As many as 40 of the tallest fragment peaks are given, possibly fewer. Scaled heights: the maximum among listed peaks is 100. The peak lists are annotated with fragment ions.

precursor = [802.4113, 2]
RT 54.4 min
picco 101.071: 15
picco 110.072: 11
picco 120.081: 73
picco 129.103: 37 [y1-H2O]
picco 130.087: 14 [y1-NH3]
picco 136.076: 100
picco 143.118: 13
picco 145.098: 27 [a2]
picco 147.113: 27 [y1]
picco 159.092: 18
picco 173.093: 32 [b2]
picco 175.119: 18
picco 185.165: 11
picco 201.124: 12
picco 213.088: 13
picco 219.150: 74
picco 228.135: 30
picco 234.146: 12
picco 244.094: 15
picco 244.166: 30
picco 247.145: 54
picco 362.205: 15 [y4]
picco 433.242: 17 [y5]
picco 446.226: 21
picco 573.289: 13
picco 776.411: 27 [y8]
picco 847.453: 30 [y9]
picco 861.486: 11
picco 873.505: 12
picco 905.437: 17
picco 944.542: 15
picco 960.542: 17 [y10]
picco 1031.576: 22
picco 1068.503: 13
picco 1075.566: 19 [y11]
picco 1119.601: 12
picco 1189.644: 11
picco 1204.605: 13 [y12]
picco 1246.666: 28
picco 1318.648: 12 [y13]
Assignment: TALNEDLATEIASAGK - 0.99
Elemental formula: C67H114N18O27 | Intensity explained: 30% | Cleavages seen: 10 of 15 | Neutral mass: 1602.808 Da | Order not fixed by the main ion series: T1-A2, T9-I11, S13-G15

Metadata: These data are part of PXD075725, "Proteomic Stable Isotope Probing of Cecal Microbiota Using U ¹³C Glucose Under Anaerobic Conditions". Peptides were produced with trypsin as the protease. Run on Orbitrap Fusion Lumos, fragmented with HCD.